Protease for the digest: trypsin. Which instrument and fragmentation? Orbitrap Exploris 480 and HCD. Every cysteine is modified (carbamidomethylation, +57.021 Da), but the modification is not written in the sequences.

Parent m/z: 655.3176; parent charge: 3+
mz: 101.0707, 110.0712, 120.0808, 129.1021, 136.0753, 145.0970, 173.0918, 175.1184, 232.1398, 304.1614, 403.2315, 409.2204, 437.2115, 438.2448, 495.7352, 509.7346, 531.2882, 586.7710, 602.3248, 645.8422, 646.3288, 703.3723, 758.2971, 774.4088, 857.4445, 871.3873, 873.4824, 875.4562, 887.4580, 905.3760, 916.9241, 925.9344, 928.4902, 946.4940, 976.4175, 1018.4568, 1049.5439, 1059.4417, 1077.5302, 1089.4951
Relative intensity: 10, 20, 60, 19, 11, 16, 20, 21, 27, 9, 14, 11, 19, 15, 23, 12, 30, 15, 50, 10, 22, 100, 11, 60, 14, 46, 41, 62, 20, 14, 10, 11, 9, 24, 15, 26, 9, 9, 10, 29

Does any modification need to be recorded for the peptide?
No reportable modification.

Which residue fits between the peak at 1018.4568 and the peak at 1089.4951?
Difference 71.0383, in line with alanine (A) (residue mass 71.0371).

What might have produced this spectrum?
1. IGNGRDEEFATATAQVER | very high, 99%

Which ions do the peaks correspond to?
101.0707  imm(Q)
120.0808  imm(F)
145.0970  AT-28 internal
173.0918  AT internal
175.1184  y(1)
304.1614  y(2)
403.2315  y(3)
509.7346  b(9)^2
531.2882  y(4)
586.7710  b(11)-18^2
602.3248  y(5)
703.3723  y(6)
774.4088  y(7)
857.4445  y(8)-18
871.3873  b(8)
875.4562  y(8)
916.9241  y(17)-18^2
925.9344  y(17)^2
928.4902  y(9)-18
946.4940  y(9)
1018.4568  b(9)
1089.4951  b(10)

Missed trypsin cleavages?
1 missed: after R5.

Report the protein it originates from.
2-oxo-4-hydroxy-4-carboxy-5-ureidoimidazoline decarboxylase (RL3586, Q1MDA2, Rhizobium johnstonii), residues 134 to 151 (other genes whose proteins hold it: 3).

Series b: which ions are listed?
b8, b9 and b10.

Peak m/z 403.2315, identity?
The signal at m/z 403.2315 corresponds to y(3), namely the last 3 residues (VER), charge 1+.